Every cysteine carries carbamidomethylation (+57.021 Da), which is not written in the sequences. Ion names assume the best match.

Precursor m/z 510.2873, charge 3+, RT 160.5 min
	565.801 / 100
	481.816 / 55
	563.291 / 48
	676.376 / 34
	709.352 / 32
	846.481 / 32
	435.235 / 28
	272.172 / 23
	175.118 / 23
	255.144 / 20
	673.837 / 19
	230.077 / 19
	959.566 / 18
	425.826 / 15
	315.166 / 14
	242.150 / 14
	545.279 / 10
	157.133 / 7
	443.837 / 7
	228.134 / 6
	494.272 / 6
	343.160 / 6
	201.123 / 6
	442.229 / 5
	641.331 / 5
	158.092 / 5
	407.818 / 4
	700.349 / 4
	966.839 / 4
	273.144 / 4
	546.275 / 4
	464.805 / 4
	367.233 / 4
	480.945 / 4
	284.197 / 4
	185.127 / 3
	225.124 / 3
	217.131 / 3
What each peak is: y1 = 175.118, y2 = 272.172, y3 = 435.235, y4 = 563.291, y5 = 676.376, y7 = 846.481, y8 = 959.566, b3 = 230.077, b4 = 343.160, b5 = 442.229, y1-NH3 = 158.092, y2-NH3 = 255.144, y4-H2O = 545.279, a4 = 315.166, VQ internal = 228.134, QL internal = 242.150, LGL internal = 284.197
Interpretation: GGDIVQLGLLQYPR
Probability correct: 99%
Not ruled out: nothing close
Mods: none
Calculated mass: 1527.8409 Da
Error: -0.6 ppm
Share of listed intensity explained: 51%
Bond coverage: 10 of 13
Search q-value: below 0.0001
Protein match: Membrane protein insertase YidC (yidC, Q9HT06)
Protein positions: 97-110
Taxon: Pseudomonas aeruginosa
Observed mass: 1527.840 Da
Order not shown by the fragments: G1-D3, G8-L9

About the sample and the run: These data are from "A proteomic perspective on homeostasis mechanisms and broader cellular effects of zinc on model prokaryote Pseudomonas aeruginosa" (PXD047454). The analysed material came from Pseudomonas aeruginosa PAO1. Cell pellets lysed in HEPES/SDS, benzonase, DTT/iodoacetamide, magnetic bead (SP3-like) clean-up, trypsin digestion; C18 nanoLC 240-min gradient on Q Exactive, DDA top10 and DIA 24 m/z windows. Experimental condition: material: cells; medium: M9 minimal medium; time: 16 h (mid-log phase). The protease here was trypsin. Which instrument? Q Exactive.